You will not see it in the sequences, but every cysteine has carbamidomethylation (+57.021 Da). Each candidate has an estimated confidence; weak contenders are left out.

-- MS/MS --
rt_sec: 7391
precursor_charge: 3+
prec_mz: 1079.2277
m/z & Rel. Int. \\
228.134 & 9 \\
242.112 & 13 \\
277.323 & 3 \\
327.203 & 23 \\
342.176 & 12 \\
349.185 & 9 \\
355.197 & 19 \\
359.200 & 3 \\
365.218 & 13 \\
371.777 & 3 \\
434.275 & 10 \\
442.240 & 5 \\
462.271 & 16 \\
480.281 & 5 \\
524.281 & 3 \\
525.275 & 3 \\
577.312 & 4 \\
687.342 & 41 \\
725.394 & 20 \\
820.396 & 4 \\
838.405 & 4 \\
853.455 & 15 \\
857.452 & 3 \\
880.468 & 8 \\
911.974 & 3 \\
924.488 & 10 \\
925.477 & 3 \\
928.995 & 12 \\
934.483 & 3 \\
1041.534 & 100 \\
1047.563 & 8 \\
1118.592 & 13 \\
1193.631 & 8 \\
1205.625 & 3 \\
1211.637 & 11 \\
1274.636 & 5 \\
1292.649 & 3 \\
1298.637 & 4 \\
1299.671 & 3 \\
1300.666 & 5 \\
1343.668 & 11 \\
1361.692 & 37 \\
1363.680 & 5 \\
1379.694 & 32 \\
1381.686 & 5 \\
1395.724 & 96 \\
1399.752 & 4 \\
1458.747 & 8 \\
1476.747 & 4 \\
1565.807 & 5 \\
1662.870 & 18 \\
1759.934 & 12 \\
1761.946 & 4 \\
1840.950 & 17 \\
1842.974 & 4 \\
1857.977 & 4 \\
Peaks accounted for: {"359.200": "y3 +PSR", "687.342": "y7", "857.452": "y9 +GL", "1041.534": "y11 +PS", "1211.637": "y13 +GL", "1395.724": "y15 +PS", "1565.807": "y17 +GL", "1662.870": "y18 +P", "1759.934": "y19 +P", "880.468": "y19++", "928.995": "y20++ +P", "228.134": "b2 +LN", "342.176": "b3 +N", "934.483": "b9", "1047.563": "b10 +L", "524.281": "b10++", "1118.592": "b11 +A", "1205.625": "b12 +S", "1292.649": "b13 +S", "1379.694": "b14 +S", "1476.747": "b15 +P", "1840.950": "b19", "1193.631": "y13-H2O", "525.275": "b5-NH3", "1274.636": "b13-H2O", "1361.692": "b14-H2O", "1458.747": "b15-H2O", "911.974": "b19-H2O++", "242.112": "internal-PSG", "349.185": "internal-PPPG", "355.197": "internal-GLPS", "365.218": "internal-PPGL", "462.271": "internal-PPPGL", "577.312": "internal-PASHLA"}
Call: LNNLSPASHLASSSPPPGLPSGLPSGLPSGSPSR
Confidence: 99%
Mods: none
Monoisotopic mass: 3234.6633 Da
Bonds covered: 17 of 33
From protein: SRC kinase signaling inhibitor 1 (Srcin1, Q9QWI6)
Location: 362-395
Protein's organism: Mus musculus
Residues the ladder does not order: L1-N2, L4-H9, G18-L19, P20-S21, G22-L23, P24-S25, G26-L27, P28-S31, P32-R34

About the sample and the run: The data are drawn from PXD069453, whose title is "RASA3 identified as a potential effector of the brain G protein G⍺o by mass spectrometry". The sample originates from Mus musculus. Recorded for this sample: material: whole brain lysate immunoprecipitate; treatment: anti-Gαo IP, GTPγS; dose: 100 µM nucleotide; extract: gel plug in-gel tryptic digest. Proteins were digested with trypsin. Which instrument? Q Exactive Plus.